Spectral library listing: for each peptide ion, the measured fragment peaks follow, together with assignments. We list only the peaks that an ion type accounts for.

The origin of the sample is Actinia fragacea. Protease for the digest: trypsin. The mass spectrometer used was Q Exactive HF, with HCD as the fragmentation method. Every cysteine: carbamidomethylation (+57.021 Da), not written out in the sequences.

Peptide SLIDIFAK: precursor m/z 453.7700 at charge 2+
173.129 1.000 "a2"
706.413 0.326 "y6"
593.327 0.269 "y5"
201.124 0.261 "b2"
120.081 0.240 "F immonium"
365.218 0.150 "y3"
478.303 0.134 "y4"
218.150 0.130 "y2"
129.102 0.122 "y1-H2O"
147.113 0.113 "y1"
229.119 0.094 "ID internal"
342.202 0.088 "LID internal"
376.187 0.070 "DIF internal"
447.222 0.058 "DIFA internal"
261.160 0.049 "IF internal"
Probability correct: 99%